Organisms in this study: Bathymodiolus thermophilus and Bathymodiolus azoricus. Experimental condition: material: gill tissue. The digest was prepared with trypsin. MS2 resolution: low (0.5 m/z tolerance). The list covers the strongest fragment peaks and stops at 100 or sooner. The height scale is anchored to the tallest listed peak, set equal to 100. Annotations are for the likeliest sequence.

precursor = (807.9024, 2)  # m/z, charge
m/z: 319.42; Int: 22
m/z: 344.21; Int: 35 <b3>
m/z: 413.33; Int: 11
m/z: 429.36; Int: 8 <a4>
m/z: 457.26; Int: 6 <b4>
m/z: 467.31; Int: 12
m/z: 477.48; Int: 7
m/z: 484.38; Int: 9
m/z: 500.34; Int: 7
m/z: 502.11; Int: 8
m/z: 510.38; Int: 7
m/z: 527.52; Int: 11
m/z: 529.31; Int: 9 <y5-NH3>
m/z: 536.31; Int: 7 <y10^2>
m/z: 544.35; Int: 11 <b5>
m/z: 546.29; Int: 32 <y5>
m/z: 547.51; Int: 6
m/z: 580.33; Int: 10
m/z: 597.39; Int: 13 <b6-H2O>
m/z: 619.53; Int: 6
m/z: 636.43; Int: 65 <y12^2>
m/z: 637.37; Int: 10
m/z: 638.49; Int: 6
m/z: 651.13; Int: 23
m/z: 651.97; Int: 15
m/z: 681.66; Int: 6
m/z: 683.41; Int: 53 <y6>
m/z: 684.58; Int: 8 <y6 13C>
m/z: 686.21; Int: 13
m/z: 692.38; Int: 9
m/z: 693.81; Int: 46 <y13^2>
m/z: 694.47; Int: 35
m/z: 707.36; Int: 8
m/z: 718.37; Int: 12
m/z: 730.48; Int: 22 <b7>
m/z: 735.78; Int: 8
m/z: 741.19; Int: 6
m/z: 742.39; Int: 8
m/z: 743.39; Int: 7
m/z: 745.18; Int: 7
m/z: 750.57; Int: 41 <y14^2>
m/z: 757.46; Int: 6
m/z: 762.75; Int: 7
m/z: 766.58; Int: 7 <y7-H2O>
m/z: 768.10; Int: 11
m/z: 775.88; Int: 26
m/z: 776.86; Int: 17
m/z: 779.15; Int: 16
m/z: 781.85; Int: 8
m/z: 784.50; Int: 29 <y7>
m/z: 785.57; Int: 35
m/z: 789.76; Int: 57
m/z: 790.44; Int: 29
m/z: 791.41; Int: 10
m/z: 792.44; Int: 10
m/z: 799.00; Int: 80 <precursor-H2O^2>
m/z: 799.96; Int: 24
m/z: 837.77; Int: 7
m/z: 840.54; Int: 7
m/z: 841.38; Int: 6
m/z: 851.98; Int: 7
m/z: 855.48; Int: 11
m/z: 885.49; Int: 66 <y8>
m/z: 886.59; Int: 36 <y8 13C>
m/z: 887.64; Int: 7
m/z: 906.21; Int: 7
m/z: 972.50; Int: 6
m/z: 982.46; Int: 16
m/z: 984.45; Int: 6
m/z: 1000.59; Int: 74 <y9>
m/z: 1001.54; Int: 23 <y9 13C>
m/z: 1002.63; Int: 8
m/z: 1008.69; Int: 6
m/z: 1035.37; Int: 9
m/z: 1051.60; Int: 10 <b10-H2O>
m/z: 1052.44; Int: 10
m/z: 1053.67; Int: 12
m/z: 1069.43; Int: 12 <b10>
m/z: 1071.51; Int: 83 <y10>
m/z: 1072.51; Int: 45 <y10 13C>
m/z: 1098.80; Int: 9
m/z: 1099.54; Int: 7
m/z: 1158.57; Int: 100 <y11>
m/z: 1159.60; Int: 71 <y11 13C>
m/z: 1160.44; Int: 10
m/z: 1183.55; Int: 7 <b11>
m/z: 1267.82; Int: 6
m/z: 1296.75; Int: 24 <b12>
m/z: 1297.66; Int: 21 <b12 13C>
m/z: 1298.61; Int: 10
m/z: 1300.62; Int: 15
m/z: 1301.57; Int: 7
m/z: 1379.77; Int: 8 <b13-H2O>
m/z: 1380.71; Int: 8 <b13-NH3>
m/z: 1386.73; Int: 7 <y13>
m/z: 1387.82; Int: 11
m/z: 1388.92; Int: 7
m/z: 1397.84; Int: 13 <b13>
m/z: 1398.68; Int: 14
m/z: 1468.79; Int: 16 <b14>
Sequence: DIDLSADTTHNITAK, 99%
Molecular formula: C67H111N19O27; Theoretical neutral mass: 1613.7897 Da; Error: +0.4 ppm; Explained intensity: 59%; Bond coverage: 14 of 14; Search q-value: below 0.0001; Observed mass: 1613.790 Da; Order not fixed by the main ion series: none